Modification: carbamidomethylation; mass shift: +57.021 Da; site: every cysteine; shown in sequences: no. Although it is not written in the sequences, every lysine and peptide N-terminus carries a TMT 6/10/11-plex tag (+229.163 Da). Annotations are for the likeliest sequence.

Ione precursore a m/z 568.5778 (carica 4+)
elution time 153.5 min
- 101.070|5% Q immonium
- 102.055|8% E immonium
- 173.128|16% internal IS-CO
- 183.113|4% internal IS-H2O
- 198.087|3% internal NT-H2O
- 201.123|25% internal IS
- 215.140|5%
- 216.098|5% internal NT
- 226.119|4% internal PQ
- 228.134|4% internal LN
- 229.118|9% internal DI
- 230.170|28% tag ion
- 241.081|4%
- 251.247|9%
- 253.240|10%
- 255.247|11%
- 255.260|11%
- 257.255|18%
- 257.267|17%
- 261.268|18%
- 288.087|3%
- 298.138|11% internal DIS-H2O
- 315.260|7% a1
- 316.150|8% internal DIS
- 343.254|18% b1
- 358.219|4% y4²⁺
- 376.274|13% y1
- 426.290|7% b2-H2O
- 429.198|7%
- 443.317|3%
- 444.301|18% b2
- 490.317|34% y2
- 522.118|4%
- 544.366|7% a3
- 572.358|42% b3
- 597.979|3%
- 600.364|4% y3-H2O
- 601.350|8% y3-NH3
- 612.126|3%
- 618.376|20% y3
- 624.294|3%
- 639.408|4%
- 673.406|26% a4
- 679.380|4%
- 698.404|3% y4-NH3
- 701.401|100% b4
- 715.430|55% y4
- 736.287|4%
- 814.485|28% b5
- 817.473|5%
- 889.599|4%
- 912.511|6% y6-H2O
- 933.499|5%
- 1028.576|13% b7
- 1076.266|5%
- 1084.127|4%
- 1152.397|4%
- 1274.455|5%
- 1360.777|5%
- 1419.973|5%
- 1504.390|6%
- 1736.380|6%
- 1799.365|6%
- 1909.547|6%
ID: ITQEIVDISLNTPQNK (confidence 0.99)
PTMs: only the fixed ones
Molecular formula: C94[13C]8H173N23[15N]2O32
Bond coverage: 10 of 15
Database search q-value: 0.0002
Protein match: Uncharacterized protein (MGAL_10B092382B, A0A8B6HP92)
Taxon: Mytilus galloprovincialis
Precursor neutral mass: 2270.282 Da
Residues the ladder does not order: V6-D7, I8-T12

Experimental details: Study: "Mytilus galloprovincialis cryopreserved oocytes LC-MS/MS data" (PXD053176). The sample was sourced from Mytilus galloprovincialis. Sample details: material: oocytes; multiplexed conditions: seawater control, DMSO 1.5 M, ethylene glycol 1.5 M, each cryoprotectant with flash freezing or monitored slow freezing; fraction: 5. The proteins underwent trypsin digestion. Data acquired on LTQ Orbitrap Elite.